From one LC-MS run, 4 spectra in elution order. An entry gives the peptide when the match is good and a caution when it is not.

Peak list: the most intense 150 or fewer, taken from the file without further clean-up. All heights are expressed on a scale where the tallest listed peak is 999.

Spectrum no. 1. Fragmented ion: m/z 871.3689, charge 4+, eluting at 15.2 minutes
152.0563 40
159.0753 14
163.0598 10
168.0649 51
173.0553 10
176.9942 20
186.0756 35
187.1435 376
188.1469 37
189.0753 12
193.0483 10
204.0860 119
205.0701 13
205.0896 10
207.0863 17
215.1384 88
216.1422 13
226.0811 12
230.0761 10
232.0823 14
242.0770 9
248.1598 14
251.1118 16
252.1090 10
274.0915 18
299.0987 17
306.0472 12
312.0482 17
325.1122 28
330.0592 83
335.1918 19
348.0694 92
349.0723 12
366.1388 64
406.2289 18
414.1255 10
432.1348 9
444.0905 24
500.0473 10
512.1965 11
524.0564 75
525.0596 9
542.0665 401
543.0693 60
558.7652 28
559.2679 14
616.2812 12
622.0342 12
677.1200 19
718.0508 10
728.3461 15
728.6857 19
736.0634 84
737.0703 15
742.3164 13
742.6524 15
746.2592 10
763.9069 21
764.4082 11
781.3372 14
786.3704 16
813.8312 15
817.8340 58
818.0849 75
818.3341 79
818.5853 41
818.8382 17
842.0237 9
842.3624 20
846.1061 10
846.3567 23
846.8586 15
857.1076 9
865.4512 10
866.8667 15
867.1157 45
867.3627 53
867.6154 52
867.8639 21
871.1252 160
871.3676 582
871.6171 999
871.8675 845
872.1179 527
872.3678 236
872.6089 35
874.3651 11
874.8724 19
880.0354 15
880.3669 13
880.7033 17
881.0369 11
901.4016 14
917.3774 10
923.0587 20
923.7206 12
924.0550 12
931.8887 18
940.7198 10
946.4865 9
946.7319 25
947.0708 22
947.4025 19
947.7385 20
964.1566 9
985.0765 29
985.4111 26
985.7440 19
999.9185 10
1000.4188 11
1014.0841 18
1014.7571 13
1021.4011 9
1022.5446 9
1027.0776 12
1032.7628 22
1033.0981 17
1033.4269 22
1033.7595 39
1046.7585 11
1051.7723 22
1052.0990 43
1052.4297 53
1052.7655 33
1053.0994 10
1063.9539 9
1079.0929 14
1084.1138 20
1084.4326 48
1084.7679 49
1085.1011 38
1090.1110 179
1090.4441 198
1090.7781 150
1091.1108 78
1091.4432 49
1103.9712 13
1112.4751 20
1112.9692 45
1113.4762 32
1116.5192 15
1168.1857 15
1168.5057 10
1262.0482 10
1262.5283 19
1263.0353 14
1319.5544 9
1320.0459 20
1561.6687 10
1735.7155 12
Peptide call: TLNGGSDAQDGNQPQHN[+0.9840]GESNEDSKDNHEASTK
Chance of being right: 70%
Runners-up: TLNGGSDAQDGN[+0.9840]QPQHNGESNEDSKDNHEASTK (15%); TLN[+0.9840]GGSDAQDGNQPQHNGESNEDSKDNHEASTK (10%)
These differ only in where the modification sits.
Ion assignments (top candidate): a2 (187.1435), a2 isotope (188.1469), b2 (215.1384), b2 isotope (216.1422), y2 (248.1598), y3 (335.1918), y4 (406.2289), y10++ (558.7652), y10++ isotope (559.2679), y11++ (616.2812), y20+++ (742.3164), y20+++ isotope (742.6524), y14++ (781.3372), y7 (786.3704), y31++++ (817.8340), y31++++ isotope (818.0849), y31++++ 2nd isotope (818.3341), y31++++ 3rd isotope (818.5853), y23+++ (842.0237), y23+++ isotope (842.3624), y32++++ (846.1061), y32++++ isotope (846.3567), prec-H2O++++ (866.8667), prec-NH3++++ (867.1157), prec-NH3++++ isotope (867.3627), prec-NH3++++ 2nd isotope (867.6154), prec-NH3++++ 3rd isotope (867.8639), prec++++ (871.3676), prec++++ isotope (871.6171), prec++++ 2nd isotope (871.8675), prec++++ 3rd isotope (872.1179), y16++ (874.3651), y16++ isotope (874.8724), y8 (901.4016), y25+++ (923.0587), y17++ (931.8887), y26+++ (946.7319), y26+++ isotope (947.0708), y26+++ 2nd isotope (947.4025), y26+++ 3rd isotope (947.7385), y27+++ (985.0765), y27+++ isotope (985.4111), y27+++ 2nd isotope (985.7440), y28+++ (1014.0841), b31+++ (1079.0929), y31+++ (1090.1110), y31+++ isotope (1090.4441), y31+++ 2nd isotope (1090.7781), y31+++ 3rd isotope (1091.1108), y20-H2O++ (1103.9712), b12-H2O (1112.4751), y20++ (1112.9692), y20++ isotope (1113.4762), y10 (1116.5192), y23++ (1262.5283), y23++ isotope (1263.0353), y24++ (1320.0459), y14 (1561.6687), b17 (1735.7155)

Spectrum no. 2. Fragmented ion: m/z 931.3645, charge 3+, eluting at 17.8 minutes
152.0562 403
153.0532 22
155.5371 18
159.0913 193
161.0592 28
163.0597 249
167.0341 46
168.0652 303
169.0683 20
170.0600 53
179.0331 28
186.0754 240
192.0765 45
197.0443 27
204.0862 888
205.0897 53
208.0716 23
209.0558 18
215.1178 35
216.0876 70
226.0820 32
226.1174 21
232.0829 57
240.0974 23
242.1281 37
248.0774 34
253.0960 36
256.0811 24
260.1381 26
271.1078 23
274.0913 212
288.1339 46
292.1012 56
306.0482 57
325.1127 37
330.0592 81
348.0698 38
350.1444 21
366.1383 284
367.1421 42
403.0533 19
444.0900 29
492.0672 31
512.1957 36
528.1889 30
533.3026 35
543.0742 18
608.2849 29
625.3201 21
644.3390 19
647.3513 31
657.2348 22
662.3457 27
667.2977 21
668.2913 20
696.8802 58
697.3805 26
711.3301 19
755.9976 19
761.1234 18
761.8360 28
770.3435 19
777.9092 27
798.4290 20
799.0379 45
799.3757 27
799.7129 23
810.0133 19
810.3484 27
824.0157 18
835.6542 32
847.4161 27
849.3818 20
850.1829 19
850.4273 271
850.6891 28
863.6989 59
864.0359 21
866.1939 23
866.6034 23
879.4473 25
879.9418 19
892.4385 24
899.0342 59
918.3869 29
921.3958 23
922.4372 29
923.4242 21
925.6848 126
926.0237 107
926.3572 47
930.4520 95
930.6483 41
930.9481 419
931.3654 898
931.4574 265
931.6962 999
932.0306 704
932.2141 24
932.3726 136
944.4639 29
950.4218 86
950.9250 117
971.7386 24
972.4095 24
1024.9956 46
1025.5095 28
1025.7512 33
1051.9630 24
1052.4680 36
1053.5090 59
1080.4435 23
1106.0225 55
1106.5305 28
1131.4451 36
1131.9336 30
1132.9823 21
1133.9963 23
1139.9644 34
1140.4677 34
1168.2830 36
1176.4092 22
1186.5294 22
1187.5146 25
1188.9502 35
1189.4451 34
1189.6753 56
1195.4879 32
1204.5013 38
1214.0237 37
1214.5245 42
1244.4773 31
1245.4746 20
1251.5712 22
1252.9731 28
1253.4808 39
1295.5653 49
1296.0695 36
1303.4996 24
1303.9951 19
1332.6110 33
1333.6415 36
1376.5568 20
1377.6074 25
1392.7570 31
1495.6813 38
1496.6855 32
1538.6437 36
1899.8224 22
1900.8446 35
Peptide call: WTQDSDENEQEQQS[+79.9663]DTEEGSNKK
Chance of being right: 75%
Runners-up: WTQDSDENEQEQQSDT[+79.9663]EEGSNKK (10%); WTQDS[+79.9663]DENEQEQQSDTEEGSNKK (10%)
These differ only in where the modification sits.
Ion assignments (top candidate): imm W (159.0913), a2 (260.1381), b2 (288.1339), y5 (533.3026), y6-H2O (644.3390), y6 (662.3457), y21+++ (835.6542), y8 (892.4385), prec-NH3+++ (925.6848), prec-NH3+++ isotope (926.0237), prec-NH3+++ 2nd isotope (926.3572), prec+++ (931.3654), prec+++ isotope (931.6962), prec+++ 2nd isotope (932.0306), prec+++ 3rd isotope (932.3726), y19++ (1131.4451), y20-H3PO4++ (1139.9644), y20-H3PO4++ isotope (1140.4677), y20++ (1188.9502), y20++ isotope (1189.4451), y21-NH3++ (1244.4773), y21++ (1252.9731), y21++ isotope (1253.4808), y22++ (1303.4996), y22++ isotope (1303.9951), y12-H3PO4 (1332.6110)

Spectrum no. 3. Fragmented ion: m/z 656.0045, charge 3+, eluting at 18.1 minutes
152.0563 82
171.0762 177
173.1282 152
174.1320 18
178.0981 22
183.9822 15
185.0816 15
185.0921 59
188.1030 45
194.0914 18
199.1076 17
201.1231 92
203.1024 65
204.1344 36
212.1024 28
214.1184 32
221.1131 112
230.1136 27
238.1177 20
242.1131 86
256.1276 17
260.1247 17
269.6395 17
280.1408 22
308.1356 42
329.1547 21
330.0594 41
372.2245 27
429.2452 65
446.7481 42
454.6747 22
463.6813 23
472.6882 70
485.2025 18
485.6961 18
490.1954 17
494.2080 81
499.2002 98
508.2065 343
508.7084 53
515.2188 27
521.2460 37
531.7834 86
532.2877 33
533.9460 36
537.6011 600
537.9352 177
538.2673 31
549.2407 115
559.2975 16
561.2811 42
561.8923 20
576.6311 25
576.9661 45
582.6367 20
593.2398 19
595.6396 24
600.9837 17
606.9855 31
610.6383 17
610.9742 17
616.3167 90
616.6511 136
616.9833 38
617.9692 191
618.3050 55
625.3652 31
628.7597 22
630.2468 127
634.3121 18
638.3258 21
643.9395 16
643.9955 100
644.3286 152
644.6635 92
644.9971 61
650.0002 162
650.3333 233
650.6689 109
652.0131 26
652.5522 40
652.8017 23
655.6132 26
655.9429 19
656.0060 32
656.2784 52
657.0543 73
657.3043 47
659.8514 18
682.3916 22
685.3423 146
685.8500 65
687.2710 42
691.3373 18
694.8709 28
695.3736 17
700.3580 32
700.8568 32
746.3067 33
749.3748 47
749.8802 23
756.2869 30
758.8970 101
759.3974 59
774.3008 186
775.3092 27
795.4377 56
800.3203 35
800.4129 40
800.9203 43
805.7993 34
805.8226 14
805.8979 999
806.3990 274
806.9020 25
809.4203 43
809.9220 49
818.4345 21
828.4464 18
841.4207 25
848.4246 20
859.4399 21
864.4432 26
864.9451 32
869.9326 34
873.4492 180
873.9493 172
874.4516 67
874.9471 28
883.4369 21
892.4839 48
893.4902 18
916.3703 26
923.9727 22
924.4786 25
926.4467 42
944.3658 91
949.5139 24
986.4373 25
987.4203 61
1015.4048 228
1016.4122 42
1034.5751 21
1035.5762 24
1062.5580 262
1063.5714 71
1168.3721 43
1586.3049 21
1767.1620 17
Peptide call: TVATTRPTPHPTGAQTQTT
Chance of being right: 99%
Runners-up: n/a
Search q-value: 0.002
Ion assignments: a2 (173.1282), a2 isotope (174.1320), b2 (201.1231), y2-H2O (203.1024), int(TGA-H2O) (212.1024), y2 (221.1131), int(TGA) (230.1136), int(PTG-H2O) (238.1177), int(PTG) (256.1276), y10++ (521.2460), b10++ (531.7834), b10++ isotope (532.2877), int(PHPTGA) (561.2811), prec-H2O+++ (650.0002), prec-NH3+++ (650.3333), prec-NH3+++ isotope (650.6689), prec+++ (656.0060), b14++ (694.8709), b14++ isotope (695.3736), b15++ (758.8970), b15++ isotope (759.3974), b16-H2O++ (800.4129), b16-H2O++ isotope (800.9203), b16++ (809.4203), b16++ isotope (809.9220), b8 (828.4464), b17-H2O++ (864.4432), b17-NH3++ (864.9451), b17++ (873.4492), b17++ isotope (873.9493), b17++ 2nd isotope (874.4516), b17++ 3rd isotope (874.9471), y17++ (883.4369), b18++ (923.9727), b18++ isotope (924.4786), a10 (1034.5751), a10 isotope (1035.5762), b10 (1062.5580)

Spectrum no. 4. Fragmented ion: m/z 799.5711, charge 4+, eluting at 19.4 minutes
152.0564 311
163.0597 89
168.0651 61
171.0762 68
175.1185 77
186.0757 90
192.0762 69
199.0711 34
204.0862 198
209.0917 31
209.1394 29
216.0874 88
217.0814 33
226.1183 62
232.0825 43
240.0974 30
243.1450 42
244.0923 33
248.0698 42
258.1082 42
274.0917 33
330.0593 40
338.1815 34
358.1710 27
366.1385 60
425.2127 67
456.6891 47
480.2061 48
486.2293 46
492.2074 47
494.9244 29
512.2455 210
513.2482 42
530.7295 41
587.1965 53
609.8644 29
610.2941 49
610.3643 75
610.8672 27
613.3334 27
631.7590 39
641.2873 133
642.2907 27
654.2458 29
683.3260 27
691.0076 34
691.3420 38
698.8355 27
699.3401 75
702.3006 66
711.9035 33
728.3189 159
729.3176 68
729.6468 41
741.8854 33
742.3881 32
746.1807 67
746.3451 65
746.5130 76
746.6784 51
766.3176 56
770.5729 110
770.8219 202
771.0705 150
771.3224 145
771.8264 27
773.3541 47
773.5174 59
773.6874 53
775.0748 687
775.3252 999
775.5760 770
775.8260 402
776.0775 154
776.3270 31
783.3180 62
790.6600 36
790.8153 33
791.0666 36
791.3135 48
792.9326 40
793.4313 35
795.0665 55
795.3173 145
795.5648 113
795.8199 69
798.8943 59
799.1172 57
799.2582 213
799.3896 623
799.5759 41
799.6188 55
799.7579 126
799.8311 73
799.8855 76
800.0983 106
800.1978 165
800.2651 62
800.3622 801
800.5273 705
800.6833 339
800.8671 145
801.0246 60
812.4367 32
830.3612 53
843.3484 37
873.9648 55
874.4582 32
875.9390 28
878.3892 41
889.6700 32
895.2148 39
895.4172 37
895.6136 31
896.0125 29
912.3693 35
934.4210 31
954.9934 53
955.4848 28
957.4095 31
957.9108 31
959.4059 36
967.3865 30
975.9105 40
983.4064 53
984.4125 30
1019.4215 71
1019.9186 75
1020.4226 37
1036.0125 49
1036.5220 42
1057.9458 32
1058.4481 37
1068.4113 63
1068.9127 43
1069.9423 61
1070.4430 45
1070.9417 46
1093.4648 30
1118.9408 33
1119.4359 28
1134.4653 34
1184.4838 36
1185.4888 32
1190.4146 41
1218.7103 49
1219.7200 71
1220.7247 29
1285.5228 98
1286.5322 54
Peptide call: NKDQSEQETSDADQHVTSNAS[+79.9663]DSESSYR
Chance of being right: 99%
Runners-up: n/a
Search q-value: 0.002
Ion assignments: b3-NH3++ (171.0762), y1 (175.1185), b2-NH3 (226.1183), b2 (243.1450), y2 (338.1815), b3 (358.1710), y3 (425.2127), y8-H3PO4++ (456.6891), b8++ (480.2061), b4 (486.2293), y9-H3PO4++ (492.2074), y4 (512.2455), y4 isotope (513.2482), b9++ (530.7295), b11++ (631.7590), y5 (641.2873), y5 isotope (642.2907), b6 (702.3006), y6 (728.3189), y6 isotope (729.3176), prec-H3PO4++++ (775.0748), prec-H3PO4++++ isotope (775.3252), prec-H3PO4++++ 2nd isotope (775.5760), prec-H3PO4++++ 3rd isotope (775.8260), prec-H2O++++ (795.0665), prec-NH3++++ (795.3173), prec-NH3++++ isotope (795.5648), prec-NH3++++ 2nd isotope (795.8199), b7 (830.3612), y7 (843.3484), y8-H3PO4 (912.3693), b17++ (957.4095), b17++ isotope (957.9108), b8 (959.4059), y17++ (967.3865), y18-H3PO4++ (975.9105), y9-H3PO4 (983.4064), y9-H3PO4 isotope (984.4125), y19-H3PO4++ (1019.4215), y19-H3PO4++ isotope (1019.9186), y19-H3PO4++ 2nd isotope (1020.4226), b19++ (1057.9458), b19++ isotope (1058.4481), y19++ (1068.4113), y19++ isotope (1068.9127), y20-H3PO4++ (1069.9423), y20-H3PO4++ isotope (1070.4430), y20-H3PO4++ 2nd isotope (1070.9417), b20++ (1093.4648), y20++ (1118.9408), y20++ isotope (1119.4359), y21-H3PO4++ (1134.4653), y11-H3PO4 (1184.4838), y11-H3PO4 isotope (1185.4888), y12-H3PO4 (1285.5228), y12-H3PO4 isotope (1286.5322)

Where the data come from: The peptides result from digestion with trypsin. The experiment used HCD for fragmentation.